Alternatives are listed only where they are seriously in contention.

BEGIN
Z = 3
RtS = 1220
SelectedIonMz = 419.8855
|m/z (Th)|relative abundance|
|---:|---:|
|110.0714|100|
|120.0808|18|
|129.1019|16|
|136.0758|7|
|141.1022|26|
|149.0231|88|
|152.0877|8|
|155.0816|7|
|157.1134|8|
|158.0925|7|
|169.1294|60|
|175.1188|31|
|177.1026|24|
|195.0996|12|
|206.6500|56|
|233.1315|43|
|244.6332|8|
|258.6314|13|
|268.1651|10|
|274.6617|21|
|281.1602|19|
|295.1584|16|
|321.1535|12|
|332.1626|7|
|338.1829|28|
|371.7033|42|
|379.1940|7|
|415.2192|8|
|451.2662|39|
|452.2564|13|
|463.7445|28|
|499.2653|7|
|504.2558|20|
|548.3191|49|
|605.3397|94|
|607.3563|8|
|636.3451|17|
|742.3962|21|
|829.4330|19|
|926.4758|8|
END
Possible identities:
  M[Oxidation]IAPSHGPIYR (prob. 99%)
Mods: oxidation on M1
Precursor mass error: +0.9 ppm
Matched intensity: 57%
Bonds covered: 9 of 10
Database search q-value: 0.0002
Source protein: MBL fold hydrolase (PFDSM3638_03460, A0A5C0XNM5)
Protein positions: 217-227
Measured neutral mass: 1256.635 Da
Labelled peaks: [(110.0714, "imm. H"), (605.3397, "y5"), (548.3191, "y4"), (233.1315, "a2"), (371.7033, "y6++"), (451.2662, "y3"), (175.1188, "y1"), (338.1829, "y2"), (463.7445, "y8++"), (742.3962, "y6"), (274.6617, "y4++"), (829.4330, "y7"), (321.1535, "y2-NH3"), (268.1651, "b3-CH4SO"), (415.2192, "y7++"), (926.4758, "y8"), (499.2653, "y9++"), (136.0758, "imm. Y"), (158.0925, "y1-NH3"), (332.1626, "b3"), (155.0816, "internal GP")]

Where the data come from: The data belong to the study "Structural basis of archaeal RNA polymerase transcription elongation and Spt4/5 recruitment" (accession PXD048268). organism=Pyrococcus furiosus. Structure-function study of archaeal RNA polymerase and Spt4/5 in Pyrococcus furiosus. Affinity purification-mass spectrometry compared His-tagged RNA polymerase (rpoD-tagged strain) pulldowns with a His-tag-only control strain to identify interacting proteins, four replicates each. Experimental condition: strain: HisOnly; material: His-tag affinity eluate from cell lysate; genotype: plasmid expressing 6xHis-tag only; treatment: pulldown bait: His-tag only (control); time: 12 hours growth; medium: half-strength SME with yeast extract, peptone, pyruvate; setting: 95 °C, anaerobic. Protease used: trypsin. For these measurements the instrument was Q Exactive HF.